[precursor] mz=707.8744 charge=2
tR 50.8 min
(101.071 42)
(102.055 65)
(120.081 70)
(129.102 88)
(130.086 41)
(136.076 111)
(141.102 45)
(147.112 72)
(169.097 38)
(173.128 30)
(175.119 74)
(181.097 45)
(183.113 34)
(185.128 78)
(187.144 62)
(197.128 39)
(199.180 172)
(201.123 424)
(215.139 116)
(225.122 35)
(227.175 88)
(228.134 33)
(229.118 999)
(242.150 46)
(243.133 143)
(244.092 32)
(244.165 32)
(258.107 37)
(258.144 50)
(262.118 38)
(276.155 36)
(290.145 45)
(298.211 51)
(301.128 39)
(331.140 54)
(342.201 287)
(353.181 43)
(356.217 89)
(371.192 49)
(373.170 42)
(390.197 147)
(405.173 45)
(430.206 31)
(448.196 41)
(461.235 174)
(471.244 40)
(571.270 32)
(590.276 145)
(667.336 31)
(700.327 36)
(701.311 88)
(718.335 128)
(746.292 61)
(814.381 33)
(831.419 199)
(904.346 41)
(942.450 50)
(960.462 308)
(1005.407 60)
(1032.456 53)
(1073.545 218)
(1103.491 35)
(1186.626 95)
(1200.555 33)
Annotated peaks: b2 (229.118), a2 (201.123), y8 (960.462), b3 (342.201), y9 (1073.545), y7 (831.419), y4 (461.235), II-CO internal (199.180), y3 (390.197), y5 (590.276), EI internal (243.133), y6 (718.335), EI-CO internal (215.139), y10 (1186.626), EII internal (356.217), II internal (227.175), y6-NH3 (701.311), y1-H2O (129.102), y1 (147.112), immonium E (102.055), y2-H2O (258.144), y8-H2O (942.450), ELQ internal (371.192), LQ internal (242.150), ELQ-H2O internal (353.181), immonium Q (101.071), y3-NH3 (373.170), y1-NH3 (130.086), QE internal (258.107), y2 (276.155), y6-H2O (700.327), EI-H2O internal (225.122), NE internal (244.092)
Candidate: VEIIELQEANEK (secure, 99%)
Elemental formula: C61H103N15O23; Matched intensity: 76%; Bonds covered: 10 of 11; Species: Drosophila melanogaster; Observed mass: 1413.734 Da; Stretches of unproven order: V1-E2

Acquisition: Species sampled: Drosophila melanogaster. Enzyme used for proteolysis: trypsin. Mass spectrometer: Q Exactive. Fragmentation method: HCD.